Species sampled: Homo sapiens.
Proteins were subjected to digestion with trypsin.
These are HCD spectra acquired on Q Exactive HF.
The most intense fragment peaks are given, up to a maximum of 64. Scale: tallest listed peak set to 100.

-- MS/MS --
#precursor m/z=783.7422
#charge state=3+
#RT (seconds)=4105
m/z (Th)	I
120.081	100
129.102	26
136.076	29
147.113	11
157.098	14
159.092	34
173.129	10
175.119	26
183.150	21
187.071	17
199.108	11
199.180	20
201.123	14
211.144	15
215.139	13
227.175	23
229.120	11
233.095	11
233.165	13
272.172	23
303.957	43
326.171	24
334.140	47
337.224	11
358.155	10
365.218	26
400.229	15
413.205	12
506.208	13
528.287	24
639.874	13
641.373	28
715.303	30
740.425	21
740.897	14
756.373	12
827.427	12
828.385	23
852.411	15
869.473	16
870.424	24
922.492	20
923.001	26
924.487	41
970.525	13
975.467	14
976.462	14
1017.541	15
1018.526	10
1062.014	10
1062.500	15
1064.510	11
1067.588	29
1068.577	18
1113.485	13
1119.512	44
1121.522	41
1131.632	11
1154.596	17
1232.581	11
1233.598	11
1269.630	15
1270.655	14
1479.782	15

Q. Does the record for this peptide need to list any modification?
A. No modifications to list.

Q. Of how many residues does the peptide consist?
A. A total of 21 residues.

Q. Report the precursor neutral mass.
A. Take the m/z, subtract 1.00728, multiply what remains by 3, and you get 2348.205 Da.

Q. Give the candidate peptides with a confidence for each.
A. {"TMWSPPGIPLDSPTEVLQQPR": "90%"}

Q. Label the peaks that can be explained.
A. 175.119 y1; 272.172 y2; 400.229 y3; 528.287 y4; 641.373 y5; 869.473 y7; 970.525 y8; 1067.588 y9; 1154.596 y10; 1269.630 y11; 1479.782 y13; 922.492 y17²⁺; 233.095 b2; 506.208 b4; 870.424 b8; 852.411 b8-H2O; 326.171 PLD internal; 365.218 PPGI internal; 413.205 PLDS internal; 159.092 immonium W; 923.001 y17²⁺ iso1

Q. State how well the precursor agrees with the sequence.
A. Taking 783.7351 as the calculated m/z, the error equals +9.1 ppm.

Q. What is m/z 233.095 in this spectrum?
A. The m/z 233.095 peak is b2, meaning the first 2 residues (TM), charge 1+.